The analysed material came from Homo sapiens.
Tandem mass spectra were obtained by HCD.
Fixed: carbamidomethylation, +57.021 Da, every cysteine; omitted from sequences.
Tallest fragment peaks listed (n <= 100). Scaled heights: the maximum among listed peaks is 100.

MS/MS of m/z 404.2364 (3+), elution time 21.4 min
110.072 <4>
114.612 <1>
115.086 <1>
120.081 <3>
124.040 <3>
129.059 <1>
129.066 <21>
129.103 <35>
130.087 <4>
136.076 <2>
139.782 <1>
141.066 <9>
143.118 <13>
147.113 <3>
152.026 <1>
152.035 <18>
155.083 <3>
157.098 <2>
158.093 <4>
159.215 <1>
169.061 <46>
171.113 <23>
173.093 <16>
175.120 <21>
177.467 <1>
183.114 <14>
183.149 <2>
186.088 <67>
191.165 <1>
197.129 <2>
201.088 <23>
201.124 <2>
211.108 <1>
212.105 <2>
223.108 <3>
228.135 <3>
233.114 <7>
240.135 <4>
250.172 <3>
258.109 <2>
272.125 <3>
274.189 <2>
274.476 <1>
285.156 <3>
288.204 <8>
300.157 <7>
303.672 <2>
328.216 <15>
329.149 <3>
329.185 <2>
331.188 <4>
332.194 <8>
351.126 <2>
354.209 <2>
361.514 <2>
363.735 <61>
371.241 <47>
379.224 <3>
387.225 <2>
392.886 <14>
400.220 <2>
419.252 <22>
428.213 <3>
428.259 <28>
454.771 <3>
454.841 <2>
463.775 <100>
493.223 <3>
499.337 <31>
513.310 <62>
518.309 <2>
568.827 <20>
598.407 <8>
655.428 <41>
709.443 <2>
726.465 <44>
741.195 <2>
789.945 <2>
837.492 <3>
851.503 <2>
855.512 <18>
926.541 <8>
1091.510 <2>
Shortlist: {"GQVAEAGVKPVR": "99%"}
Molecular formula: C52H91N17O16 | Monoisotopic mass: 1209.6830 Da | Precursor mass error: +3.6 ppm | Matched intensity: 83% | Bond coverage: 10 of 11 | Order taken from the database: G1-Q2
Fragment ions:
m/z 129.066: int(AG)
m/z 129.103: int(GV-CO)
m/z 143.118: int(VA-CO)
m/z 157.098: int(GV)
m/z 158.093: a2
m/z 169.061: b2-NH3
m/z 171.113: int(VA)
m/z 173.093: int(AE-CO)
m/z 175.120: y1
m/z 186.088: b2
m/z 197.129: int(PV)
m/z 201.088: int(AE)
m/z 228.135: int(QV)
m/z 250.172: y4++
m/z 258.109: int(EAG)
m/z 272.125: int(AEA)
m/z 274.189: y2
m/z 285.156: b3
m/z 300.157: int(VAE)
m/z 328.216: y6++
m/z 329.149: int(AEAG)
m/z 363.735: y7++
m/z 371.241: y3
m/z 419.252: y8-H2O++
m/z 428.213: int(QVAE)
m/z 428.259: y8++
m/z 454.771: y9-H2O++
m/z 463.775: y9++
m/z 499.337: y4
m/z 513.310: y10++
m/z 568.827: y11-NH3++
m/z 598.407: y5
m/z 655.428: y6
m/z 709.443: y7-NH3
m/z 726.465: y7
m/z 837.492: y8-H2O
m/z 855.512: y8
m/z 926.541: y9